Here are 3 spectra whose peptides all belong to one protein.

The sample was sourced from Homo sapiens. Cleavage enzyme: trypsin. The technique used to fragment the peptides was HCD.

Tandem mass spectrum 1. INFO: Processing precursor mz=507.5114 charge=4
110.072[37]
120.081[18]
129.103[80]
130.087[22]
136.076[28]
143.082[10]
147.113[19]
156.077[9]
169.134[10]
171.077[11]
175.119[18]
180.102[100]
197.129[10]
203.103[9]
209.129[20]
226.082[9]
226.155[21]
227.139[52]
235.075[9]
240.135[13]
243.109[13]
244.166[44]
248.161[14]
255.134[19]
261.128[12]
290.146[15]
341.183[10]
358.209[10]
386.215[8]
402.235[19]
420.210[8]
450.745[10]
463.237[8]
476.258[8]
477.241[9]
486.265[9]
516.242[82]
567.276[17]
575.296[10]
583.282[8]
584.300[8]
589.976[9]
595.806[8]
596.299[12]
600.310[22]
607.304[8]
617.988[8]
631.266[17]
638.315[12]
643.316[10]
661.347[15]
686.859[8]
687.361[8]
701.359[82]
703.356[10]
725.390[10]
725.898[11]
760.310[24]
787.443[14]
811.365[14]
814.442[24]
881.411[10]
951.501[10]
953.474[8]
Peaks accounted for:
y1 +K: 147.113
y2 +P: 244.166
y3 +N: 358.209
y4 +Q: 486.265
y5 +N: 600.310
y6 +T: 701.359
y7 +I: 814.442
y8 +H: 951.501
y8++: 476.258
y11++ +IQE: 661.347
y12++ +K: 725.390
b2 +IM(+15.99): 261.128
b10++: 607.304
y1-H2O: 129.103
y1-NH3: 130.087
y2-H2O: 226.155
y2-NH3: 227.139
y3-NH3: 341.183
y5-NH3: 583.282
b2-CH4SO: 197.129
imm(H): 110.072
y12++ M+1: 725.898
Leading candidate: IM(+15.99)STEKIQEHITNQNPK - 99%

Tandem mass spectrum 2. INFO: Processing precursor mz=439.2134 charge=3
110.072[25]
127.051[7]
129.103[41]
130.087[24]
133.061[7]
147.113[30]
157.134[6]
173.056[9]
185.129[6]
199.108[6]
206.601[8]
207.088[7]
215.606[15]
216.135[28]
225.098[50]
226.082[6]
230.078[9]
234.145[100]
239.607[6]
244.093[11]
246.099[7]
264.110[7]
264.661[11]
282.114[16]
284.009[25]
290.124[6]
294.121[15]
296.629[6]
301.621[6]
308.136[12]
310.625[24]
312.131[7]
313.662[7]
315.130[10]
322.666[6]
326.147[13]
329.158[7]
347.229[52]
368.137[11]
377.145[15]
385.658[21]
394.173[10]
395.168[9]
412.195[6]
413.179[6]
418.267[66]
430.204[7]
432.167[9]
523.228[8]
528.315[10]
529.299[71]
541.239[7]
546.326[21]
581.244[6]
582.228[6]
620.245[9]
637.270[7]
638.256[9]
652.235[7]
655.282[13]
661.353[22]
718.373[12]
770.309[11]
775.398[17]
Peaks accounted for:
y1 +K: 147.113
y2 +S: 234.145
y3 +L: 347.229
y4 +A: 418.267
y5 +Q: 546.326
y6 +D: 661.353
y7 +G: 718.373
y8 +G: 775.398
b3 +TSH: 326.147
b4 +S: 413.179
b5 +Q: 541.239
b7 +GG: 655.282
b8 +D: 770.309
b8++: 385.658
y1-H2O: 129.103
y1-NH3: 130.087
y2-H2O: 216.135
y5-H2O: 528.315
y5-NH3: 529.299
y5-H2O++: 264.661
y6-NH3++: 322.666
b3-H2O: 308.136
b4-H2O: 395.168
b5-H2O: 523.228
b7-H2O: 637.270
b7-NH3: 638.256
b8-NH3++: 377.145
internal-AL-CO: 157.134
internal-GD: 173.056
internal-AL: 185.129
internal-SH-H2O: 207.088
internal-SH: 225.098
internal-GGD: 230.078
internal-DQ: 244.093
internal-SHS-H2O: 294.121
internal-SHS: 312.131
internal-DQA: 315.130
imm(H): 110.072
Leading candidate: TSHSQGGDQALSK - 99%

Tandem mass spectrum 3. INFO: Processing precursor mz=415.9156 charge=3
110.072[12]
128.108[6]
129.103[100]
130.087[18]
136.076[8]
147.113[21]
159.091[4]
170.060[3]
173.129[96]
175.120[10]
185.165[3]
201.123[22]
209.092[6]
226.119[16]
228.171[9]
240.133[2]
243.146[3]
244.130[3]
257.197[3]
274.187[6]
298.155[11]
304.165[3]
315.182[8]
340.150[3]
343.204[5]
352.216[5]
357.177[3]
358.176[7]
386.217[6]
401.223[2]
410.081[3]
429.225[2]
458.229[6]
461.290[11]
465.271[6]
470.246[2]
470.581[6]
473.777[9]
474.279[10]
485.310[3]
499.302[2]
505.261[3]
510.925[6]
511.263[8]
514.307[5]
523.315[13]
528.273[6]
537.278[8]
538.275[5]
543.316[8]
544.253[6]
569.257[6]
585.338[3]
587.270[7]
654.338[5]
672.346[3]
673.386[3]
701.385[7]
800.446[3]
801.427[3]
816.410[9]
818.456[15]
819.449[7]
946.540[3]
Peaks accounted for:
y1 +K: 147.113
y3 +WK: 461.290
y5++ +NK: 352.216
y6 +D: 818.456
y7 +K: 946.540
y7++: 473.777
y8++ +V: 523.315
b2 +SL: 201.123
b5 +VKD: 543.316
y1-H2O: 129.103
y1-NH3: 130.087
y2-H2O: 257.197
y6-H2O: 800.446
y6-NH3: 801.427
y6-NH3++: 401.223
y7-NH3++: 465.271
y8-H2O++: 514.307
a2: 173.129
internal-VK: 228.171
internal-NK: 243.146
internal-KD: 244.130
internal-KW: 315.182
internal-KDN: 358.176
internal-NKW: 429.225
internal-DNKW: 544.253
imm(W): 159.091
y7++ M+1: 474.279
Leading candidate: SLVKDNKWKK - 99%

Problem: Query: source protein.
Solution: Carbohydrate sulfotransferase 9 (CHST9, Q7L1S5).

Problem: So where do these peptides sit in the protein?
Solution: IMSTEKIQEHITNQNPK (67-83), TSHSQGGDQALSK (111-123), SLVKDNKWKK (161-170).

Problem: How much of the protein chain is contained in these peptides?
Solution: 40 of 443 residues; coverage 9%.